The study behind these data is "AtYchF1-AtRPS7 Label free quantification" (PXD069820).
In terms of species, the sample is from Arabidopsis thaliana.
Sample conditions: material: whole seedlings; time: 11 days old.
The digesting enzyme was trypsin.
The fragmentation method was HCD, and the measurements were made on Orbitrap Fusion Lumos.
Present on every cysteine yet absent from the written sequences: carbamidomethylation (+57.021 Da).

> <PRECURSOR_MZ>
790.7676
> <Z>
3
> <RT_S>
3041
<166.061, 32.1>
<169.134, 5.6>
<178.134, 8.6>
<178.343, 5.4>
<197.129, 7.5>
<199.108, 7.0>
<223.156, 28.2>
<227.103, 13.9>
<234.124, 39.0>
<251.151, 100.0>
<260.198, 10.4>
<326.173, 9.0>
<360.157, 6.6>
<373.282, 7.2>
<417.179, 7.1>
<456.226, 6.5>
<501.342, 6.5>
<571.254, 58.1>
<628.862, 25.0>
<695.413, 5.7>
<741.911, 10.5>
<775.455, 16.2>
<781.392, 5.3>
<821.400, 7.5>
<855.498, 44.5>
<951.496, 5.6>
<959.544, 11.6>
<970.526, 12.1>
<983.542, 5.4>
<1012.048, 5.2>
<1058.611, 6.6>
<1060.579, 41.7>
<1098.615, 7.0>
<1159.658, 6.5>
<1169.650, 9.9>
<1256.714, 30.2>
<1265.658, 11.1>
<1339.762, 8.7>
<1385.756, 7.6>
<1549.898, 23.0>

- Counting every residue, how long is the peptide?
  It has 23 residues.

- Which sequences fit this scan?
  {"LHPGGPFDPLGLAKDPEQGALLK": "99%"}

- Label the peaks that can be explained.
  251.151 -> b2 | 571.254 -> int. PGGPFD | 855.498 -> y8 | 1060.579 -> y21^2 | 223.156 -> a2 | 1549.898 -> y15 | 775.455 -> y15^2 | 227.103 -> int. PE | 970.526 -> y9 | 260.198 -> y2 | 1169.650 -> y11 | 1339.762 -> y13 | 821.400 -> b8 | 373.282 -> y3 | 417.179 -> int. GPFD | 199.108 -> int. PE-28 | 1098.615 -> y10 | 360.157 -> int. PFD | 456.226 -> int. PGGPF | 501.342 -> y5 | 983.542 -> y19^2 | 1012.048 -> y20^2
Probably co-isolated: VPEPTVDETIQILK/2 at m/z 791.44, with 197.129 -> b2 | 326.173 -> b3 | 959.544 -> y8 | 1058.611 -> y9 | 1159.658 -> y10 | 1256.714 -> y11 | 1385.756 -> y12